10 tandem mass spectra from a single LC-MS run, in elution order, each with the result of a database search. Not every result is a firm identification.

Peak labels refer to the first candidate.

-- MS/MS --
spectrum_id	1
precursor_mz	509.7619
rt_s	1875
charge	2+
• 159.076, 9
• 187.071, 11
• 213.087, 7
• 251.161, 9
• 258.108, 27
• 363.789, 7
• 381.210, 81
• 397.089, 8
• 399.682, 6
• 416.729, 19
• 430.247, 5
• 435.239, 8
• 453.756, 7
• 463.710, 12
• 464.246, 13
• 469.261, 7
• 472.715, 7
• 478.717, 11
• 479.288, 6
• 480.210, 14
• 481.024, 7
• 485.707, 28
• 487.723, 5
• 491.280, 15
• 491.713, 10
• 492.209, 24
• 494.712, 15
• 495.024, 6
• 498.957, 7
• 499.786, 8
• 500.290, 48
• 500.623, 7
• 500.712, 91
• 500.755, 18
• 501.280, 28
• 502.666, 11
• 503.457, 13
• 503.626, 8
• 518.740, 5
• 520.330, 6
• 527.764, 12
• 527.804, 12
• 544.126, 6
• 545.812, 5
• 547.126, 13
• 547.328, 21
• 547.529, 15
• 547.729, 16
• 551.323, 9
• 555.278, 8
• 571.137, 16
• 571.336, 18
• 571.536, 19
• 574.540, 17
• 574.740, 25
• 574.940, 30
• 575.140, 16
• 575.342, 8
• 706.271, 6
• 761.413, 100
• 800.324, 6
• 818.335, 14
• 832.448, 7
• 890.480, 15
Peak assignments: 464.246 -> y4, 761.413 -> y7, 381.210 -> y7^2, 258.108 -> b2, 555.278 -> b5, 500.755 -> parent-H2O^2
Possible identities:
* EQPSLTTSR, 60%
Measured neutral mass: 1017.509 Da

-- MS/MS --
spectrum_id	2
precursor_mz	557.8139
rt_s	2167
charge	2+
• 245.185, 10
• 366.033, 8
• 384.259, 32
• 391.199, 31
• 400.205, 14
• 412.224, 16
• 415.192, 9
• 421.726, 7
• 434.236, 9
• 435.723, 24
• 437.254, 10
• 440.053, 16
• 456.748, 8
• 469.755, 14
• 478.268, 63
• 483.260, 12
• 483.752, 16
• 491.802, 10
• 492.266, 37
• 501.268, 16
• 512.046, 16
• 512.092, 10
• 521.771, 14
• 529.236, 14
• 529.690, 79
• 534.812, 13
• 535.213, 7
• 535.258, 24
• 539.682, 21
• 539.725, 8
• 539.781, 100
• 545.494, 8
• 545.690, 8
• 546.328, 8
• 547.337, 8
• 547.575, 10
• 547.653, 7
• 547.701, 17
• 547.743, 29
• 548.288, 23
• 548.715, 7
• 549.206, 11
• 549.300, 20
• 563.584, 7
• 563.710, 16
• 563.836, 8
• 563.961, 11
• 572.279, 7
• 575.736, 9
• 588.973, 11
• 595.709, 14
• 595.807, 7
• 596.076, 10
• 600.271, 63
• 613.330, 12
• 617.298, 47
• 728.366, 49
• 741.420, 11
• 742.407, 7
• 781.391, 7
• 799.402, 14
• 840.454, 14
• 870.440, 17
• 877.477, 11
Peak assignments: 245.185 -> y2, 415.192 -> b3, 529.236 -> b4, 600.271 -> b5, 728.366 -> b6, 799.402 -> b7, 400.205 -> b7^2, 870.440 -> b8, 435.723 -> b8^2, 492.266 -> b9^2, 781.391 -> b7-H2O, 391.199 -> b7-H2O^2, 483.260 -> b9-H2O^2, 483.752 -> b9-NH3^2, 572.279 -> a5, 549.300 -> parent-NH3^2, 384.259 -> internal KAAL
Possible identities:
* REENAKAALL, 99%
PTMs: none
Calculated mass: 1113.6142 Da
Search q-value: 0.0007
Taxon: Homo sapiens
Measured neutral mass: 1113.613 Da

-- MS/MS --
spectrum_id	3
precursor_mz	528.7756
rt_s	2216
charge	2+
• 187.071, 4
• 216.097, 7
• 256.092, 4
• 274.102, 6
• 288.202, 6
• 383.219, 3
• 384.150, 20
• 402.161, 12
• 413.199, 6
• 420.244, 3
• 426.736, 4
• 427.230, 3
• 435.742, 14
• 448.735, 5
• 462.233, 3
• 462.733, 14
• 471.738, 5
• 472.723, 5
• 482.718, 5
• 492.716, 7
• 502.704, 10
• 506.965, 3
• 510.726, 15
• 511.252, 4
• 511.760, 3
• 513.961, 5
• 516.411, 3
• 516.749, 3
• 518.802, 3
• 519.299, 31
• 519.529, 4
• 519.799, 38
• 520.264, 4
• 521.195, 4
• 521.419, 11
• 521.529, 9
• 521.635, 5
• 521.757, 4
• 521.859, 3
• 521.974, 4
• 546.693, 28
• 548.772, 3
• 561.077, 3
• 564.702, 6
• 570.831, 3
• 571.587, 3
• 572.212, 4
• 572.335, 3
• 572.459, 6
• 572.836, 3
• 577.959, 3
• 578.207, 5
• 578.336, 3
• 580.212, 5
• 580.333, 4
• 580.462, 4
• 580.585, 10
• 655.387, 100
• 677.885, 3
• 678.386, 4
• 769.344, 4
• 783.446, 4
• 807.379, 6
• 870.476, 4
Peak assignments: 288.202 -> y2, 655.387 -> y6, 783.446 -> y7, 870.476 -> y8, 435.742 -> y8^2, 187.071 -> b2, 274.102 -> b3, 402.161 -> b4, 769.344 -> b8, 426.736 -> y8-H2O^2, 427.230 -> y8-NH3^2, 256.092 -> b3-H2O, 384.150 -> b4-H2O, 520.264 -> parent-NH3^2
Possible identities:
* DASQPNGVLR, 90%
PTMs: none
Calculated mass: 1055.5360 Da
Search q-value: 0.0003
Taxon: Homo sapiens
Measured neutral mass: 1055.537 Da

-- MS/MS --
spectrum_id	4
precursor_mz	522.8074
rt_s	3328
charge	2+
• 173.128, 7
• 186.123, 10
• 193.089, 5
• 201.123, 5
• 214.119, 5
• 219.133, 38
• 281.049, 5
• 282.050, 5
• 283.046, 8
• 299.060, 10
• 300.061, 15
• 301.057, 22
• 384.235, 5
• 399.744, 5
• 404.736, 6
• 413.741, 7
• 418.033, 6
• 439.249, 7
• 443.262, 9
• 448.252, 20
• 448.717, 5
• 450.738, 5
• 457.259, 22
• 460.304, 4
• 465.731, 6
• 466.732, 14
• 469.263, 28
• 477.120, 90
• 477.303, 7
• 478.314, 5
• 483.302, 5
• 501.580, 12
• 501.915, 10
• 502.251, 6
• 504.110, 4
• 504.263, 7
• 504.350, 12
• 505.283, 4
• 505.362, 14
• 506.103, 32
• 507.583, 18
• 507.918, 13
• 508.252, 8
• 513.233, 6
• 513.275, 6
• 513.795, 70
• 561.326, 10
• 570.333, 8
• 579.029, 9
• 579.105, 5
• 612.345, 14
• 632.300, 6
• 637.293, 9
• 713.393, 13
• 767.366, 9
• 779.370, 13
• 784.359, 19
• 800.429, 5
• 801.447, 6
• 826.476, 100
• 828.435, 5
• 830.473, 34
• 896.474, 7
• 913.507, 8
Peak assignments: 219.133 -> y2, 384.235 -> b3, 483.302 -> b4, 612.345 -> b5, 713.393 -> b6, 826.476 -> b7, 413.741 -> b7^2, 913.507 -> b8, 457.259 -> b8^2, 201.123 -> y2-H2O, 404.736 -> b7-H2O^2, 896.474 -> b8-NH3, 448.252 -> b8-H2O^2, 513.795 -> parent-H2O^2, 513.275 -> internal QRVE
Possible identities:
* VQRVETISL, 99%
PTMs: none
Calculated mass: 1043.5975 Da
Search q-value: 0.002
Taxon: Homo sapiens
Measured neutral mass: 1043.600 Da

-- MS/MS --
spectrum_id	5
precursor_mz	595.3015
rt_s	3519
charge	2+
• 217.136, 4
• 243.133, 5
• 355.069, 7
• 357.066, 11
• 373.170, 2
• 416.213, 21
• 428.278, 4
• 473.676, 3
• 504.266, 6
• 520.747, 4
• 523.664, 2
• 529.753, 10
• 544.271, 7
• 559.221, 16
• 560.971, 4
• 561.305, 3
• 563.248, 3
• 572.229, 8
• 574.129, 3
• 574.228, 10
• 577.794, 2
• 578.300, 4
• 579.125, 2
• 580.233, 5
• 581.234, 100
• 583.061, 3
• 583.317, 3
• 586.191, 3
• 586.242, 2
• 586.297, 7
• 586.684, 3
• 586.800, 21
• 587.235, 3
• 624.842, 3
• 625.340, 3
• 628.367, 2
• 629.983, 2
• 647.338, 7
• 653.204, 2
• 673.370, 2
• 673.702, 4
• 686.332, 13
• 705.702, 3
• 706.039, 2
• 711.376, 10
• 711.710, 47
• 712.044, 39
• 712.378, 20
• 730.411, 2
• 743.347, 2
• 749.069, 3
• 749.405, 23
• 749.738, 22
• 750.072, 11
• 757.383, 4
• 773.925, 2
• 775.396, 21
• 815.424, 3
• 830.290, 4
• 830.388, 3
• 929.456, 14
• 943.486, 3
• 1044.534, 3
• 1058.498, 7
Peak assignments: 504.266 -> y5, 686.332 -> b6, 830.388 -> b8, 929.456 -> b9, 1058.498 -> b10, 529.753 -> b10^2, 243.133 -> y2-H2O, 520.747 -> b10-H2O^2, 586.297 -> parent-H2O^2
Possible identities:
* KEEEGLGSVEL, 90%
PTMs: none
Calculated mass: 1188.5874 Da
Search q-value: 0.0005
Taxon: Homo sapiens
Measured neutral mass: 1188.588 Da

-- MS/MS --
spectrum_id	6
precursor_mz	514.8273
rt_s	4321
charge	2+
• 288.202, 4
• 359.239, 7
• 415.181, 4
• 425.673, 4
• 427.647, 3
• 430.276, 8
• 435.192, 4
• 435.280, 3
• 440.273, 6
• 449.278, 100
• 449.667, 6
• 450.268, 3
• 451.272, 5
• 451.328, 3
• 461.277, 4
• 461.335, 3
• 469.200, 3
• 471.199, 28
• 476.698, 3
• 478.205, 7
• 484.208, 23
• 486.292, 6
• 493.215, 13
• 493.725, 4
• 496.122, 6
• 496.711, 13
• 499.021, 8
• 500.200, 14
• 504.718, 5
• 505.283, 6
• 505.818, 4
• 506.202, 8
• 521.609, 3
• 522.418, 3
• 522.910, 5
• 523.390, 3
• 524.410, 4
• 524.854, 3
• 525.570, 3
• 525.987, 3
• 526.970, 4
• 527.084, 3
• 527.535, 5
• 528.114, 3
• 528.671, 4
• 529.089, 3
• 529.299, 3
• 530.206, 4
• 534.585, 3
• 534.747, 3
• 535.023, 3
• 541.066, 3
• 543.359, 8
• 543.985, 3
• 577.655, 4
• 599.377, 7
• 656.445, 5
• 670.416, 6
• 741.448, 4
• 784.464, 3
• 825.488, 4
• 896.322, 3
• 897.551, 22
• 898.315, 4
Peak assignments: 288.202 -> y2, 359.239 -> y3, 430.276 -> y4, 543.359 -> y5, 656.445 -> y6, 486.292 -> b5, 599.377 -> b6, 670.416 -> b7, 741.448 -> b8, 897.551 -> b9, 449.278 -> b9^2, 440.273 -> b9-H2O^2, 505.818 -> parent-H2O^2
Possible identities:
* STALILAARL, 99%
PTMs: none
Calculated mass: 1027.6390 Da
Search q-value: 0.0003
Taxon: Homo sapiens
Measured neutral mass: 1027.640 Da

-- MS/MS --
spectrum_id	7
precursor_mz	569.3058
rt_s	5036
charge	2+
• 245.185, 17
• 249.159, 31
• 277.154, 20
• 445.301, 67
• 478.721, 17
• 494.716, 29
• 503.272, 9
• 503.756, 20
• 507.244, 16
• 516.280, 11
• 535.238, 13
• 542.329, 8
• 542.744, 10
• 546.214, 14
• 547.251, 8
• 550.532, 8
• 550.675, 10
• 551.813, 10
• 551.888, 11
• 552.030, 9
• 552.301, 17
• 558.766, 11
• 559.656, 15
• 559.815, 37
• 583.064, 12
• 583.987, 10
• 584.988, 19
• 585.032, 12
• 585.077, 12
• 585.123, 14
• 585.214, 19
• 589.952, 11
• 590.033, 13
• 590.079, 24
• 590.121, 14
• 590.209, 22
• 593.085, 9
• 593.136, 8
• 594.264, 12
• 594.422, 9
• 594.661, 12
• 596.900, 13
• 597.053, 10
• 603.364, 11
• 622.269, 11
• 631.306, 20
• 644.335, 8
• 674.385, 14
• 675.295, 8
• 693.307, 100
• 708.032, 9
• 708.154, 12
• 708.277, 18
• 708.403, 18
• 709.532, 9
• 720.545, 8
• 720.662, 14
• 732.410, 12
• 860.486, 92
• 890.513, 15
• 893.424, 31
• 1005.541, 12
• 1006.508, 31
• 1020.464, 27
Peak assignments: 245.185 -> y2, 445.301 -> y4, 603.364 -> y6, 732.410 -> y7, 535.238 -> b4, 693.307 -> b6, 893.424 -> b8, 1006.508 -> b9, 675.295 -> b6-H2O, 507.244 -> a4
Possible identities:
* YELEGTTVLL, 99%
PTMs: none
Calculated mass: 1136.5965 Da
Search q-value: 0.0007
Taxon: Homo sapiens
Measured neutral mass: 1136.597 Da

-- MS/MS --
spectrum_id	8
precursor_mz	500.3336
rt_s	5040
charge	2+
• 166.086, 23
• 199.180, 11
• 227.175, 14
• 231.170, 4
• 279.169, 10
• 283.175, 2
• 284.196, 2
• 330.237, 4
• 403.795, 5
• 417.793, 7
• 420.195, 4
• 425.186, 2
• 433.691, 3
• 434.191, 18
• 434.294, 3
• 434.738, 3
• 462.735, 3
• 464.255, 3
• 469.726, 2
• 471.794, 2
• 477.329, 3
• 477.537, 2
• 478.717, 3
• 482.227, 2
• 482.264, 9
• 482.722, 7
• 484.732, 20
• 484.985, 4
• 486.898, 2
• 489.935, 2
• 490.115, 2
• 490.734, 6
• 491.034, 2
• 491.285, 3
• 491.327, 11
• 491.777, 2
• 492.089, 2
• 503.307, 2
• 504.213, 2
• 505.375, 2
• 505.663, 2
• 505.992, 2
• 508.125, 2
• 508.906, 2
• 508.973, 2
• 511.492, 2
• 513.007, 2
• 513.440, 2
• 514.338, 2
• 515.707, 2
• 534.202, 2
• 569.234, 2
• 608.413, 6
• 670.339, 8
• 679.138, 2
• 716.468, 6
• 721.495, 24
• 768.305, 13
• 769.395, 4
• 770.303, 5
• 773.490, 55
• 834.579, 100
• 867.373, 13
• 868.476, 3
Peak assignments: 166.086 -> y1, 279.169 -> y2, 716.468 -> y6, 773.490 -> y7, 227.175 -> b2, 284.196 -> b3, 608.413 -> b6, 721.495 -> b7, 834.579 -> b8, 417.793 -> b8^2, 199.180 -> a2, 283.175 -> internal GPK
Possible identities:
* LLGPKVLLF, 99%
PTMs: none
Calculated mass: 998.6528 Da
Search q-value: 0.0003
Taxon: Homo sapiens
Measured neutral mass: 998.653 Da

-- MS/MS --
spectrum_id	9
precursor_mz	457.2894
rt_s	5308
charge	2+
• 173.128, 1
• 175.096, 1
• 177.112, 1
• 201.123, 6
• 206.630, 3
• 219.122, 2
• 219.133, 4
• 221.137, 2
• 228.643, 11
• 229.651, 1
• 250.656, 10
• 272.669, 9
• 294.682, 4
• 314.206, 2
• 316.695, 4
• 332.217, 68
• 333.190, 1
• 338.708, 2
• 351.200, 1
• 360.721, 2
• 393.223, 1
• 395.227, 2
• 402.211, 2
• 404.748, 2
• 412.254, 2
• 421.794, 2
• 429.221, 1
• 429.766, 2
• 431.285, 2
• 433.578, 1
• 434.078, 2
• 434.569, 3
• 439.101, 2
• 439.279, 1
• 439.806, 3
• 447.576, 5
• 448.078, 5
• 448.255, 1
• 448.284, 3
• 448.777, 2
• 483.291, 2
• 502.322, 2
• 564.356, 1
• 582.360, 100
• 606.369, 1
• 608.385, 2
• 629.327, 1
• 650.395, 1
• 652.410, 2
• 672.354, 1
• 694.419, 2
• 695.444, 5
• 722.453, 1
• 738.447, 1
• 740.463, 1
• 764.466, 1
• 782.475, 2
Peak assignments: 219.133 -> y2, 332.217 -> y3, 431.285 -> y4, 502.322 -> y5, 412.254 -> b4, 483.291 -> b5, 582.360 -> b6, 695.444 -> b7, 782.475 -> b8, 201.123 -> y2-H2O, 314.206 -> y3-H2O, 395.227 -> b4-NH3, 764.466 -> b8-H2O, 448.284 -> parent-H2O^2, 448.777 -> parent-NH3^2
Possible identities:
* VAIQAVLSL, 99%
PTMs: none
Calculated mass: 912.5644 Da
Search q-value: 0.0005
Measured neutral mass: 912.564 Da

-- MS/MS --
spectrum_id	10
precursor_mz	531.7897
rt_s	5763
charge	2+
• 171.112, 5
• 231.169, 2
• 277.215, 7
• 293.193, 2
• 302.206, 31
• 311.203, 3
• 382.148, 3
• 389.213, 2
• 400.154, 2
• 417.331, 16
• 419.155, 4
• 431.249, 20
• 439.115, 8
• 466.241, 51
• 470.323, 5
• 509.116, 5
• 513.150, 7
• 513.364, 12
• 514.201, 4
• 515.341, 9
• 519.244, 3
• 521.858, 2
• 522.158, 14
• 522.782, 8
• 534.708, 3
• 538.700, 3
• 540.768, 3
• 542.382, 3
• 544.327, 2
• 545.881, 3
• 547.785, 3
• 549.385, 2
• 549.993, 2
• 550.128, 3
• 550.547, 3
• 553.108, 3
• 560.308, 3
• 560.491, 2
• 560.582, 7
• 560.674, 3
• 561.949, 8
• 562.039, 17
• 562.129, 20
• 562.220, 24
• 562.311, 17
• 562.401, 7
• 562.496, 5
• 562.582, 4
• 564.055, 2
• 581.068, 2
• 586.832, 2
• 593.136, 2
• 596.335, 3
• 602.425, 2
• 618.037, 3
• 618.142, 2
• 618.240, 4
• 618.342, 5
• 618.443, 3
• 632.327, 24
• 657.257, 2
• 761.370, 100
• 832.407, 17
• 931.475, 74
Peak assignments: 231.169 -> y2, 302.206 -> y3, 431.249 -> y4, 544.327 -> y5, 519.244 -> b4, 632.327 -> b5, 761.370 -> b6, 832.407 -> b7, 931.475 -> b8, 522.782 -> parent-H2O^2, 171.112 -> internal AV
Possible identities:
* IEEFLEAVL, 99%
PTMs: none
Calculated mass: 1061.5645 Da
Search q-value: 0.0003
Taxon: Homo sapiens
Measured neutral mass: 1061.565 Da

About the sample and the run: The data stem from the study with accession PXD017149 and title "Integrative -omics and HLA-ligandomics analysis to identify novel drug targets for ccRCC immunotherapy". The sample was sourced from Homo sapiens. Protease: none. Tandem mass spectra were obtained on LTQ Orbitrap by means of CID fragmentation.